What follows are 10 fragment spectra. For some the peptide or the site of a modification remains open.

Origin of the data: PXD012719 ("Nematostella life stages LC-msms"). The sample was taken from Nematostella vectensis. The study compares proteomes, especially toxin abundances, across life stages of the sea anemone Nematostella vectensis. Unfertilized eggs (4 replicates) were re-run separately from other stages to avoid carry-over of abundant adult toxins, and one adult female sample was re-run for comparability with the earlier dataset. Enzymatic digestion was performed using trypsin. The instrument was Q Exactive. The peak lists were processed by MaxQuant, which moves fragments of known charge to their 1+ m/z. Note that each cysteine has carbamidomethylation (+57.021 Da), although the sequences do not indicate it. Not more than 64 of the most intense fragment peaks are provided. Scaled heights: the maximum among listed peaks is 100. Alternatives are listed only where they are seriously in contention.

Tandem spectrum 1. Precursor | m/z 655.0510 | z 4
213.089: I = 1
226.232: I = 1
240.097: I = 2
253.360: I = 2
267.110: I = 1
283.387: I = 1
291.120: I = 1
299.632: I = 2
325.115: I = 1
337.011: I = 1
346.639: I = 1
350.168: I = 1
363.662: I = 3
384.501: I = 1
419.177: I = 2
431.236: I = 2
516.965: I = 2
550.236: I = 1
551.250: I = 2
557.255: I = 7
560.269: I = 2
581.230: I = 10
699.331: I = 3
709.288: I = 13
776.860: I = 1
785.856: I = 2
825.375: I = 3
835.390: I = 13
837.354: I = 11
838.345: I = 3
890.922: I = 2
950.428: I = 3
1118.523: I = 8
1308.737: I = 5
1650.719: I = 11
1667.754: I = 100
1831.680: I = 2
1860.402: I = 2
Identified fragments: 431.236 (y(3)); 699.331 (y(5)); 350.168 (y(5)^2+); 1118.523 (y(9)); 785.856 (y(14)^2+); 1667.754 (y(15)); 890.922 (y(16)^2+); 267.110 (b(2)); 581.230 (b(5)); 291.120 (b(5)^2+); 709.288 (b(6)); 837.354 (b(7)); 419.177 (b(7)^2+); 950.428 (b(8)); 551.250 (y(9)-NH3^2+); 776.860 (y(14)-H2O^2+); 1650.719 (y(15)-NH3); 825.375 (y(15)-H2O^2+); 346.639 (b(6)-NH3^2+); 550.236 (internal PGGNHS); 557.255 (internal PGQHH)
Possible peptides:
* HEEGQQQLPGGNHSPGQHHMQQR: 90%
Mass error: +0.0 ppm
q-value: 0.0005
Organism: Nematostella vectensis
Order not shown by the fragments: H1-E2, E3-Q5, G10-S14, P15-H18, H19-M20, Q21-R23

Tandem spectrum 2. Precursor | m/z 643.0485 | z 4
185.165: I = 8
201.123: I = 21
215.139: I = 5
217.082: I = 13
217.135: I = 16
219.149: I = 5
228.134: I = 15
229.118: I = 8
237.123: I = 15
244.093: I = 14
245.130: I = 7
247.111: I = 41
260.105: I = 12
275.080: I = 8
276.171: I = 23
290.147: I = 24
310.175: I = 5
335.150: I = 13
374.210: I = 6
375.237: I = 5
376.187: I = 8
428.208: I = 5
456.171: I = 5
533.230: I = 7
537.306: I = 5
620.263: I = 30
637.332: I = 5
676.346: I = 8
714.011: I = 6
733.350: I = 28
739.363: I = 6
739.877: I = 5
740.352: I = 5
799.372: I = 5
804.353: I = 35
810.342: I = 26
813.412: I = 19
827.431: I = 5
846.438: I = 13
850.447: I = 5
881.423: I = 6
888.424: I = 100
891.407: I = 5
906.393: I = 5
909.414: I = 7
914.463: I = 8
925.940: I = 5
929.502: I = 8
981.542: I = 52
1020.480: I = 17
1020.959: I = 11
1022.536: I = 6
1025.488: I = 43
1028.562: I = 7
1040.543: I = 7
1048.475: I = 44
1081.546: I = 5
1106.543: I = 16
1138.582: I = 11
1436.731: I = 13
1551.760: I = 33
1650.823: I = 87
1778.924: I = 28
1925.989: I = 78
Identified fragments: 290.147 (y(2)); 533.230 (y(5)); 620.263 (y(6)); 733.350 (y(7)); 846.438 (y(8)); 1106.543 (y(10)); 739.363 (y(14)^2+); 881.423 (y(16)^2+); 1020.480 (y(18)^2+); 799.372 (y(15)-NH3^2+)
Possible peptides:
* GVNCVDYFHGGEKPYLISGADDR: 90%
Mass error: -2.1 ppm
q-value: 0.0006
Organism: Nematostella vectensis
Order not shown by the fragments: G1-V5, D6-Y7, F8-H9, G10-K13, P14-Y15, G19-D21, D22-R23

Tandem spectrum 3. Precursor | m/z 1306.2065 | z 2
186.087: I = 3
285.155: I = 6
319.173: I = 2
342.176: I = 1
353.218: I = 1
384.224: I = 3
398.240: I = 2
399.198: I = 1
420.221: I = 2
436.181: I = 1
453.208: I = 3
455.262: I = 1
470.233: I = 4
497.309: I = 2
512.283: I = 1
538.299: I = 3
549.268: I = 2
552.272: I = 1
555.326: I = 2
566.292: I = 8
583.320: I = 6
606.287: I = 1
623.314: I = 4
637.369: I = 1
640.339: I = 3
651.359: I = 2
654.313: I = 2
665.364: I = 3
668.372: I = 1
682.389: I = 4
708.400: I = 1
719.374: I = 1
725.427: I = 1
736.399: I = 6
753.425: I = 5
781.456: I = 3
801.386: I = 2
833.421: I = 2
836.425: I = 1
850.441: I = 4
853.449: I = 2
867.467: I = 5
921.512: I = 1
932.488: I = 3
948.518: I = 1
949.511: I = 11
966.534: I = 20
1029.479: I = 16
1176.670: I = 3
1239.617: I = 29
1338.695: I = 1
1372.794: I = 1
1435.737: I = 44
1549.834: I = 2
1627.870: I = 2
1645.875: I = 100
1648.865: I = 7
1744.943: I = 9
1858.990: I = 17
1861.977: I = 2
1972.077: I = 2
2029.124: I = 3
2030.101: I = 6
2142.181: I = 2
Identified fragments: 319.173 (y(3)); 420.221 (y(4)); 654.313 (y(6)); 801.386 (y(7)); 1029.479 (y(9)); 1239.617 (y(11)); 1338.695 (y(12)); 1435.737 (y(13)); 1645.875 (y(15)); 1744.943 (y(16)); 1858.990 (y(17)); 1972.077 (y(18)); 2142.181 (y(20)); 186.087 (b(2)); 285.155 (b(3)); 342.176 (b(4)); 470.233 (b(5)); 583.320 (b(6)); 640.339 (b(7)); 753.425 (b(8)); 867.467 (b(9)); 966.534 (b(10)); 1176.670 (b(12)); 1372.794 (b(14)); 1627.870 (y(15)-H2O); 453.208 (b(5)-NH3); 566.292 (b(6)-NH3); 623.314 (b(7)-NH3); 736.399 (b(8)-NH3); 850.441 (b(9)-NH3); 948.518 (b(10)-H2O); 949.511 (b(10)-NH3); 555.326 (a(6)); 725.427 (a(8)); 384.224 (internal GINV); 398.240 (internal VGQI); 399.198 (internal NVGQ)
Possible peptides:
* ANVGQIGINVPIPVPLPMFSFTGSR: 99%
Mass error: -0.3 ppm
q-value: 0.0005
Organism: Nematostella vectensis
Order not shown by the fragments: A1-N2, P11-I12, P15-L16, P17-M18, S20-F21, G23-R25

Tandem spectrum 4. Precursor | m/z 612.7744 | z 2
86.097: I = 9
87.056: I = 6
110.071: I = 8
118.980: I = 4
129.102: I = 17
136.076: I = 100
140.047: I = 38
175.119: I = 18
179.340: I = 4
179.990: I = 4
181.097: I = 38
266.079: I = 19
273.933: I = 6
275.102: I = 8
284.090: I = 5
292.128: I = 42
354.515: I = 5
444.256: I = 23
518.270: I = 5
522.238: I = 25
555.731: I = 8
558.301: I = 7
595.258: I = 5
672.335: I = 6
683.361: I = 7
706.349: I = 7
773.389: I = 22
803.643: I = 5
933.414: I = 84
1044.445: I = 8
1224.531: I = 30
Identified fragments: 175.119 (y(1)); 444.256 (y(4)); 558.301 (y(5)); 672.335 (y(6)); 773.389 (y(7)); 933.414 (y(8)); 292.128 (b(2)); 1044.445 (y(9)-NH3); 522.238 (y(9)-H2O^2+); 275.102 (b(2)-NH3); 87.056 (Imm-N); 136.076 (Imm-Y)
Possible peptides:
* YQCTNNPATR: 99%
Mass error: -0.9 ppm
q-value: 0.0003
Order not shown by the fragments: Y1-Q2, P7-T9

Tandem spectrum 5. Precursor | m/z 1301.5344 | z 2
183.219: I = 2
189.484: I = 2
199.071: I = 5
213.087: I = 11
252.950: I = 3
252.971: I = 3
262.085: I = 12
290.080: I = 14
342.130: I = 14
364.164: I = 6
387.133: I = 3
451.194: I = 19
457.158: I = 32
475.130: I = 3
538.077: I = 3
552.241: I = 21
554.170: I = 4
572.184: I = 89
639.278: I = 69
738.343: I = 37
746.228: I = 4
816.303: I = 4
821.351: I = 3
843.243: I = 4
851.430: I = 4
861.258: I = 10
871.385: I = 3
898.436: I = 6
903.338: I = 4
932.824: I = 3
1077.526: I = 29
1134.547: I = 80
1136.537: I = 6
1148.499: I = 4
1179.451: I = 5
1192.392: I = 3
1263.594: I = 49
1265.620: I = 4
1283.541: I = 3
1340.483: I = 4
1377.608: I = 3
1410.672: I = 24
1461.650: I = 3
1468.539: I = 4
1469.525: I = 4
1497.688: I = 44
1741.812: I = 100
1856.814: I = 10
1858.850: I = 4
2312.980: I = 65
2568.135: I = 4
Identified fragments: 364.164 (y(3)); 451.194 (y(4)); 552.241 (y(5)); 639.278 (y(6)); 738.343 (y(7)); 851.430 (y(8)); 1077.526 (y(10)); 1134.547 (y(11)); 1263.594 (y(12)); 1410.672 (y(13)); 1497.688 (y(14)); 1741.812 (y(16)); 1856.814 (y(17)); 2312.980 (y(21)); 290.080 (b(2)); 387.133 (b(3)); 746.228 (b(6)); 861.258 (b(7)); 1468.539 (b(12)); 1148.499 (y(21)-NH3^2+); 843.243 (b(7)-H2O); 262.085 (a(2)); 213.087 (internal PD); 342.130 (internal EPD); 457.158 (internal PDED); 475.130 (internal DEDD); 572.184 (internal PDEDD)
Possible peptides:
* CEPDEDDPFSFEGPEIVSTSGCK: 99%
Mass error: +0.7 ppm
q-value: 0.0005
Order not shown by the fragments: C1-E2, D4-D6, P8-F9, P14-E15, G21-K23

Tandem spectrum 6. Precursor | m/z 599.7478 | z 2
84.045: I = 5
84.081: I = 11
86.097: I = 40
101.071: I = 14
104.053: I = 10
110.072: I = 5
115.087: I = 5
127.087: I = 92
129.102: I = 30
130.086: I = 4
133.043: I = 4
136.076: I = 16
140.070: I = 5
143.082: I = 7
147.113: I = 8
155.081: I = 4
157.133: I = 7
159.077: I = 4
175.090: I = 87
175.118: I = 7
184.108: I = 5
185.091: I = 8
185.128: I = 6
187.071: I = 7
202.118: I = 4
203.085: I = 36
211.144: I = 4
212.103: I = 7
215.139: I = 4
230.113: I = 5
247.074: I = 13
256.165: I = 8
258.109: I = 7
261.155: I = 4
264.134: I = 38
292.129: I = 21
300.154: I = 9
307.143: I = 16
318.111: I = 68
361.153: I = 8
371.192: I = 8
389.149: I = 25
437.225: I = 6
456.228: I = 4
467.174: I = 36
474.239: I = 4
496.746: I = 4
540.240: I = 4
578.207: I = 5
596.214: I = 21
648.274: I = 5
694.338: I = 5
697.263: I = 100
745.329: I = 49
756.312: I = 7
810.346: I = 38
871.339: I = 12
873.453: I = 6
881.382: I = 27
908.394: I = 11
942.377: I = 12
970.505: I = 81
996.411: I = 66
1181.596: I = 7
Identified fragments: 147.113 (y(1)); 307.143 (y(2)); 467.174 (y(3)); 596.214 (y(4)); 697.263 (y(5)); 810.346 (y(6)); 881.382 (y(7)); 996.411 (y(8)); 203.085 (b(2)); 318.111 (b(3)); 389.149 (b(4)); 129.102 (y(1)-H2O); 130.086 (y(1)-NH3); 578.207 (y(4)-H2O); 175.090 (a(2)); 361.153 (a(4)); 157.133 (internal AI-CO); 159.077 (internal DA-CO); 185.128 (internal AI); 187.071 (internal DA); 215.139 (internal IT); 247.074 (internal MD); 300.154 (internal DAI); 84.045 (Imm-E-H2O); 84.081 (Imm-K-NH3); 86.097 (Imm-L/I); 104.053 (Imm-M); 133.043 (Imm-C(cam))
Possible peptides:
* AMDAITECCK: 99%
Mass error: -1.5 ppm
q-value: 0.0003
Organism: Nematostella vectensis
Order not shown by the fragments: A1-M2

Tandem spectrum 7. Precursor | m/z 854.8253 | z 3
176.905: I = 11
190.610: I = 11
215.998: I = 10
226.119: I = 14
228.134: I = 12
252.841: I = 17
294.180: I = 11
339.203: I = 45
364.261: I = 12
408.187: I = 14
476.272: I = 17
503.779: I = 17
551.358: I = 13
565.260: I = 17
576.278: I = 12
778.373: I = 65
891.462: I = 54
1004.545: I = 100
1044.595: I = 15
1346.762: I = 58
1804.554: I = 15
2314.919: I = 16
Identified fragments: 778.373 (y(7)); 891.462 (y(8)); 1004.545 (y(9)); 551.358 (b(5)); 226.119 (internal PQ); 228.134 (internal NL); 339.203 (internal PQL)
Possible peptides:
* LVPQLPTLENLLNILIMNSGIEK: 60%

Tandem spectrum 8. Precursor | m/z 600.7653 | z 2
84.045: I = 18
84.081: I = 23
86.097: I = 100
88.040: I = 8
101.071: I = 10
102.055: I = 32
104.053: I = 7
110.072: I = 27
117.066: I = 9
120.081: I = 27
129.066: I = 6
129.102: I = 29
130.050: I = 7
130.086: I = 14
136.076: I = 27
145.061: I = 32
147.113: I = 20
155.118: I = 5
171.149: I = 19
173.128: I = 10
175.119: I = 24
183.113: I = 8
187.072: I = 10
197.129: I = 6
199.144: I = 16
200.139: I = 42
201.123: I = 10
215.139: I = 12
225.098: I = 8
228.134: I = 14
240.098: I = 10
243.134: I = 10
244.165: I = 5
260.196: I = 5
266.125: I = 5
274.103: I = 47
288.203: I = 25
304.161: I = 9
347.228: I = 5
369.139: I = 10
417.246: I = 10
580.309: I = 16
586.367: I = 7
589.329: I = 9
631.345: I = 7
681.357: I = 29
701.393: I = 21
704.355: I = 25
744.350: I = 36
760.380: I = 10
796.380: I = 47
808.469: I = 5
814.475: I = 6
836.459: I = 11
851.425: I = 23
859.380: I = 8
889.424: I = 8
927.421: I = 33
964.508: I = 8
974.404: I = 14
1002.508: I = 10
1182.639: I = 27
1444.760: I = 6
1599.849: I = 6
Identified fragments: 175.119 (y(1)); 288.203 (y(2)); 417.246 (y(3)); 580.309 (y(4)); 681.357 (y(5)); 796.380 (y(6)); 927.421 (y(7)); 145.061 (b(2)); 274.103 (b(3)); 117.066 (a(2)); 84.045 (Imm-E-H2O); 86.097 (Imm-L/I); 88.040 (Imm-D); 102.055 (Imm-E); 104.053 (Imm-M); 136.076 (Imm-Y)
Possible peptides:
* SGEMDTYELR: 99%
Mass error: +2.7 ppm
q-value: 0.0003
Organism: Nematostella vectensis
Order not shown by the fragments: S1-G2

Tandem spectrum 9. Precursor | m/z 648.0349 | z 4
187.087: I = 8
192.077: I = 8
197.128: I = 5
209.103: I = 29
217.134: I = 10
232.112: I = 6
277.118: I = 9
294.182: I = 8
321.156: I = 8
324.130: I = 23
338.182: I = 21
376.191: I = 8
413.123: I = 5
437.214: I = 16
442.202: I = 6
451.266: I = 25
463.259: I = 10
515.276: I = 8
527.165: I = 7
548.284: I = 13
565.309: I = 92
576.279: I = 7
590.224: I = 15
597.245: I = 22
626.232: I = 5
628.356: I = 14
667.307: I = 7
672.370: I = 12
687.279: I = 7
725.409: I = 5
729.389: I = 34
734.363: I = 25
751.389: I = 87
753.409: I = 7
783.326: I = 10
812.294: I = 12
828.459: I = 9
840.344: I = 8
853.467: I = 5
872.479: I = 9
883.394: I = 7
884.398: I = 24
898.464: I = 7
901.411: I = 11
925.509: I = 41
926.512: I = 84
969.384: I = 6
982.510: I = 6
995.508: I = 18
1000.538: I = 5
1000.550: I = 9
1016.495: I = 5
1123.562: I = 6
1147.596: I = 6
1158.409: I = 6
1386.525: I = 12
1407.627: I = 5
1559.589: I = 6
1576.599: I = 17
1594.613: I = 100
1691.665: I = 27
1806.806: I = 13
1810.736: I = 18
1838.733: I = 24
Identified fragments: 338.182 (y(2)); 451.266 (y(3)); 565.309 (y(4)); 751.389 (y(5)); 898.464 (y(6)); 995.508 (y(7)); 1407.627 (y(10)); 1806.806 (y(14)); 209.103 (b(2)); 324.130 (b(3)); 437.214 (b(4)); 597.245 (b(5)); 783.326 (b(6)); 840.344 (b(7)); 969.384 (b(8)); 1594.613 (b(13)); 1691.665 (b(14)); 1838.733 (b(15)); 321.156 (y(2)-NH3); 548.284 (y(4)-NH3); 734.363 (y(5)-NH3); 1576.599 (b(13)-H2O); 1810.736 (a(15)); 413.123 (internal HCD); 527.165 (internal NHCD)
Possible peptides:
* AHDLCWGEVNHCDPFWNLYR: 99%
Mass error: -0.3 ppm
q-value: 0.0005
Organism: Nematostella vectensis
Order not shown by the fragments: A1-H2, V9-N10, H11-D13, Y19-R20

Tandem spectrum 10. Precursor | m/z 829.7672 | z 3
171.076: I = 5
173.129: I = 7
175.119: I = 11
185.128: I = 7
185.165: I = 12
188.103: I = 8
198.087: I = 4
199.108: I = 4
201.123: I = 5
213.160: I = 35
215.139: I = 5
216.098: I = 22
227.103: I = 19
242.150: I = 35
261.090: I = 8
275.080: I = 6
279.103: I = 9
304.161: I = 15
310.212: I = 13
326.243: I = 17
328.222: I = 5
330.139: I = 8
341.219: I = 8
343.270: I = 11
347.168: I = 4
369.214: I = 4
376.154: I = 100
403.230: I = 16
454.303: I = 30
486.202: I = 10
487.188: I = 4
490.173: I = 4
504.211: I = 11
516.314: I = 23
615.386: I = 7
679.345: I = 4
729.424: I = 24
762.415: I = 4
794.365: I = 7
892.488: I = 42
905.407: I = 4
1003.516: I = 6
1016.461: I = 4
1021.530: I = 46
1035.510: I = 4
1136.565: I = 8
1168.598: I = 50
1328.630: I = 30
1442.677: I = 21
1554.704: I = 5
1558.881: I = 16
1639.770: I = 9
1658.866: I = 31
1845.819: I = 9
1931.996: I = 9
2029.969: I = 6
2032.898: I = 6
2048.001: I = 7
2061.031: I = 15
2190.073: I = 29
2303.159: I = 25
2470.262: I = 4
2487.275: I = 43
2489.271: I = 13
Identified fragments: 175.119 (y(1)); 762.415 (y(8)); 1558.881 (y(14)); 1931.996 (y(17)); 2061.031 (y(18)); 2190.073 (y(19)); 2303.159 (y(20)); 185.128 (b(2)); 2487.275 (prec)
Possible peptides:
* ALIEEEEDKRVWNLTSGGLATR: 90%
Mass error: +1.3 ppm
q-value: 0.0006
Organism: Nematostella vectensis
Order not shown by the fragments: A1-L2, E6-D8, K9-L14, T15-T21